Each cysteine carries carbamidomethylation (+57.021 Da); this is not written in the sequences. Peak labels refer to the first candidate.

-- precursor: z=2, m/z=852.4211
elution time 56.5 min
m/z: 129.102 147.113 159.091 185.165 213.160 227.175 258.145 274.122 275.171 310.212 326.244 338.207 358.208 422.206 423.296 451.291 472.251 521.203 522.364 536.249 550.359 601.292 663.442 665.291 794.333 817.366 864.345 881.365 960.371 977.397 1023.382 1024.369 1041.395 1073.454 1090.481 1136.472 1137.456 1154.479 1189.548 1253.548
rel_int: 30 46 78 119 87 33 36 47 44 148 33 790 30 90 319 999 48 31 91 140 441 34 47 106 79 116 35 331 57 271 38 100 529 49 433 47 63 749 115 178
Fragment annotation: 129.102 y1-H2O, 147.113 y1, 185.165 int LV-CO, 213.160 int LV, 227.175 int LI, 258.145 y2-NH3, 274.122 int LC, 275.171 y2, 310.212 a3, 326.244 int ILV, 338.207 b3, 358.208 y3-CH4SO, 422.206 y3, 423.296 a4, 451.291 b4, 472.251 y4-CH4SO, 521.203 y8^2, 522.364 a5, 536.249 y4, 550.359 b5, 601.292 y5-CH4SO, 663.442 b6, 665.291 y5, 794.333 y6, 817.366 y7-CH4SO, 864.345 y7-NH3, 881.365 y7, 977.397 y8-CH4SO, 1023.382 y8-H2O, 1024.369 y8-NH3, 1041.395 y8, 1090.481 y9-CH4SO, 1136.472 y9-H2O, 1137.456 y9-NH3, 1154.479 y9, 1189.548 y10-CH4SO, 1253.548 y10
Putative IDs: {"(pyro)-QLILVLCSEENM(ox)QK": "confident, 99%"}
Modifications: cyclisation to pyroglutamate on the N-terminus and oxidation on M12 | Theoretical neutral mass: 1702.8270 Da | Share of listed intensity explained: 97% | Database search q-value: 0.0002 | Species: Homo sapiens | Measured neutral mass: 1702.828 Da

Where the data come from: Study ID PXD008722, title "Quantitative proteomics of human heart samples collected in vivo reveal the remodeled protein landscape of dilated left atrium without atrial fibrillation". The sample comes from Homo sapiens. The sample: material: right atrium biopsy; clinical group: mitral valve regurgitation; fraction: 9. Digestion was done with trypsin. The fragmentation method was HCD, and the measurements were made on Q Exactive.